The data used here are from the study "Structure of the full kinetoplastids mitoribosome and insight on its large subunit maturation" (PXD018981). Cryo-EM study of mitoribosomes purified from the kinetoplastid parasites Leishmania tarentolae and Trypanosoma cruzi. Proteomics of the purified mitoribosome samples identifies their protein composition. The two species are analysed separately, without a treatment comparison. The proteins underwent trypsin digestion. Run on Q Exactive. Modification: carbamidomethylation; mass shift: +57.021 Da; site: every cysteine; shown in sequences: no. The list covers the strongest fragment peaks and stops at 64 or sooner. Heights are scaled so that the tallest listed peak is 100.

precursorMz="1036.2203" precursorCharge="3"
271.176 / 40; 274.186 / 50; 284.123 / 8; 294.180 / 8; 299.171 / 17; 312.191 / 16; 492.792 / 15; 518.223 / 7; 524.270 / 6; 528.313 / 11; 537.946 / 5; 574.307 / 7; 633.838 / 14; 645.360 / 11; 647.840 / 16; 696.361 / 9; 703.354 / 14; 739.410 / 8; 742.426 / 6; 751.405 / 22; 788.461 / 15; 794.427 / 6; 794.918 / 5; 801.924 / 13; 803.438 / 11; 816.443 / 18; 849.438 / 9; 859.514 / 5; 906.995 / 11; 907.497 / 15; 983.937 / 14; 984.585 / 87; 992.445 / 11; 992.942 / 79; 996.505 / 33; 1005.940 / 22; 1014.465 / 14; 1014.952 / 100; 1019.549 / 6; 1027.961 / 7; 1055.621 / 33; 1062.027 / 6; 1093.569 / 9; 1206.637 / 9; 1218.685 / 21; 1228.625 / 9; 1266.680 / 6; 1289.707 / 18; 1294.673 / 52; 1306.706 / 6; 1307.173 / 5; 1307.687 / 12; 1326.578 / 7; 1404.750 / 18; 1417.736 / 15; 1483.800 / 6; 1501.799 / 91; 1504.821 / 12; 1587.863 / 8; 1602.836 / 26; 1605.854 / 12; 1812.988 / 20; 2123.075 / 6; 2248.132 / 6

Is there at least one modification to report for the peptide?
None to report.

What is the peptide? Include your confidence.
AAGVPVKHVCAGFPITPDAYAPVGTKLDVR (very high)

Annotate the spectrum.
a(4) (271.176), y(2) (274.186), int. PDA (284.123), int. PIT-H2O (294.180), b(4) (299.171), int. PIT (312.191), y(9)²⁺ (492.792), int. PDAYA (518.223), int. PITPD (524.270), y(10)²⁺ (528.313), b(12)²⁺ (574.307), y(12)²⁺ (645.360), b(13)²⁺ (647.840), b(14)²⁺ (696.361), b(8)-H2O (742.426), y(14)²⁺ (751.405), y(7) (788.461), b(16)-H2O²⁺ (794.427), b(16)-NH3²⁺ (794.918), y(15)²⁺ (801.924), b(16)²⁺ (803.438), b(9) (859.514), y(17)²⁺ (906.995), y(17)²⁺+i (907.497), y(9) (984.585), b(10) (1019.549), y(10) (1055.621), b(21)²⁺ (1062.027), y(11) (1218.685), a(13) (1266.680), y(12) (1289.707), b(13) (1294.673), y(13) (1404.750), y(14)-H2O (1483.800), y(14) (1501.799), b(15) (1504.821), b(16)-H2O (1587.863), y(15) (1602.836), b(16) (1605.854), y(17) (1812.988), b(21) (2123.075), y(21) (2248.132)

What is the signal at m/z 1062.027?
The signal at m/z 1062.027 is annotated b(21)²⁺: the first 21 residues (AAGVPVKHVCAGFPITPDAYA), charge 2+.

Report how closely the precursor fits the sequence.
The m/z calculates to 1036.2217, so the error is -1.4 ppm.

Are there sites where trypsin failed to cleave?
Uncut after K7 and K26; total 2.

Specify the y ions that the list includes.
y2, y7, y9, y10, y11, y12, y13, y14, y15, y17 and y21.